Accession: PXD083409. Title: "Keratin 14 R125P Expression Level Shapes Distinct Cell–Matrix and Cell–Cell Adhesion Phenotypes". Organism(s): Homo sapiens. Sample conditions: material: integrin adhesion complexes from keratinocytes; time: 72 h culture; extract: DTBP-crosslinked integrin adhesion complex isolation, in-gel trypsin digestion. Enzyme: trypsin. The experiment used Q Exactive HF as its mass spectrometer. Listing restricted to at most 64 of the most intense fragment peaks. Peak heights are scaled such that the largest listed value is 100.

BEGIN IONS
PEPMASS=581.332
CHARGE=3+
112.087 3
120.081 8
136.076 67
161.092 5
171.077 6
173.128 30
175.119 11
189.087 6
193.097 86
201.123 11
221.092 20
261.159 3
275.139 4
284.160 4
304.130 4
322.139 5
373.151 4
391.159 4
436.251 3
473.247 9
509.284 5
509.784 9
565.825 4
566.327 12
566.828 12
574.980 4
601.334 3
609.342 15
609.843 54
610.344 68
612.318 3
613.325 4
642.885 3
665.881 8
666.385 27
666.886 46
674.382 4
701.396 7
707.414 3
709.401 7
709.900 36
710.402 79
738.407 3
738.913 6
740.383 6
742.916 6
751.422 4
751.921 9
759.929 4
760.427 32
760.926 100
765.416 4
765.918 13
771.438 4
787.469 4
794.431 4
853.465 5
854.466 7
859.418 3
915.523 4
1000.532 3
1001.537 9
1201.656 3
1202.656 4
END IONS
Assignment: SLQELAK[+57.0215]QLEEIKR (low, 40%)
Observed mass: 1740.974 Da
Peak identities:
a2 173.128
y1 175.119
b2 201.123
y6 787.469
y5 674.382
y7 915.523
y12^2 771.438
y11^2 707.414
y10^2 642.885
imm R-NH3 112.087